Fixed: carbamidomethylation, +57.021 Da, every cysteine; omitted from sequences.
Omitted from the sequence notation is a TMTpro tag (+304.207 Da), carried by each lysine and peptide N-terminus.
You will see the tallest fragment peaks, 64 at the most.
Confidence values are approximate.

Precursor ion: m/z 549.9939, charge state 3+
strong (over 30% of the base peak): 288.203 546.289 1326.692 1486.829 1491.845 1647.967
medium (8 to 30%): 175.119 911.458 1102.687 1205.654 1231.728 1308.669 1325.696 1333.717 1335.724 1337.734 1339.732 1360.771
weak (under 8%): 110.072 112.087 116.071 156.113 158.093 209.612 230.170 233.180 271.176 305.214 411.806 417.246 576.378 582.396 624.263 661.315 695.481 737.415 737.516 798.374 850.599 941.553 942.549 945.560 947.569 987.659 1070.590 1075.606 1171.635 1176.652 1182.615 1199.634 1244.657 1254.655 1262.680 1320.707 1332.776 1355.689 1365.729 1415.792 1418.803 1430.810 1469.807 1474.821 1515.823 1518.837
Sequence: KLHDEEIR
Match confidence: 90%
Could also be: KIHDEELR [10%]
These differ only by I and L, which have the same mass.
PTMs: only the fixed ones
Chemical formula: C60[13C]14H124N16[15N]4O21
Calculated mass: 1646.9601 Da
Matched intensity: 40%
Backbone bonds with an ion: 7 of 7
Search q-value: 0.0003
Observed mass: 1646.960 Da
Residues the ladder does not order: none
Fragment matches (best match): 110.07 immonium H, 112.09 immonium R-NH3, 158.09 y1-NH3, 175.12 y1, 271.18 y2-NH3, 288.20 y2, 305.21 whole tag, 417.25 y3, 546.29 y4, 661.32 y5, 737.52 b1, 798.37 y6, 850.60 b2, 911.46 y7, 987.66 b3, 1102.69 b4, 1231.73 b5, 1332.78 a6, 1360.77 b6, 1647.97 parent

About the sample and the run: Taxon: Python bivittatus. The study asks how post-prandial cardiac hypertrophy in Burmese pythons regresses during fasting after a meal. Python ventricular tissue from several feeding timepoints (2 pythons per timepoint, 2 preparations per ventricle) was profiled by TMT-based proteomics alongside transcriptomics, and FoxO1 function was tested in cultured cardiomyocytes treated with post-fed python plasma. Conditions of this sample: material: heart ventricle tissue; mixed: pooled feeding timepoints (TMT multiplex). Proteins were digested with trypsin. Data were collected on Q Exactive HF-X. Fragment peaks have been charge-reduced to 1+ wherever their charge could be determined.